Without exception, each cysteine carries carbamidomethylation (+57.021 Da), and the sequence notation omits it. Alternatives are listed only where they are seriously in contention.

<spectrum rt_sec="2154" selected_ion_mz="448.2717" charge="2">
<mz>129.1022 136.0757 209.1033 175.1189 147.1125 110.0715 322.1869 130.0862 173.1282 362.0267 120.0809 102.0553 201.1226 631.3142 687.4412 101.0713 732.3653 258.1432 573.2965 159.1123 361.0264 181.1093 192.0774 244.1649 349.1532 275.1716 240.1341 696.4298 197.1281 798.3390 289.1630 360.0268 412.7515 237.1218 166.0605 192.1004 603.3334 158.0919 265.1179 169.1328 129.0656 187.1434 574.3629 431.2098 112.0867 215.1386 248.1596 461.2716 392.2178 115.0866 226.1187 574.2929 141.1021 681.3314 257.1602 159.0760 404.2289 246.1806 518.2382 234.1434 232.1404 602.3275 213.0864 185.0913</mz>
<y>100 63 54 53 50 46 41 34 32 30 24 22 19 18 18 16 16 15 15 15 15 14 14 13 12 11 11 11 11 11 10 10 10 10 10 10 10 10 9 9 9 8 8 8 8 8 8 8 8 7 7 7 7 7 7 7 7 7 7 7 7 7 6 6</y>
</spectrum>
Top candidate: AHILSVQK, probability 99%
Mods: none; Error: +0.2 ppm; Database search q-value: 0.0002; From protein: Type II inositol 1,4,5-trisphosphate 5-phosphatase (Inpp5b, Q8K337); Observed mass: 894.529 Da
Assignments: y(1)-H2O 129.1022; b(2) 209.1033; y(1) 147.1125; imm. H 110.0715; b(3) 322.1869; y(1)-NH3 130.0862; y(6) 687.4412; imm. Q 101.0713; y(2)-NH3 258.1432; a(2) 181.1093; y(2) 275.1716; y(7)++ 412.7515; y(4) 461.2716; y(2)-H2O 257.1602

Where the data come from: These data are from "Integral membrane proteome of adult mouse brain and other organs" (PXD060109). Sample species: Mus musculus. enzyme=trypsin.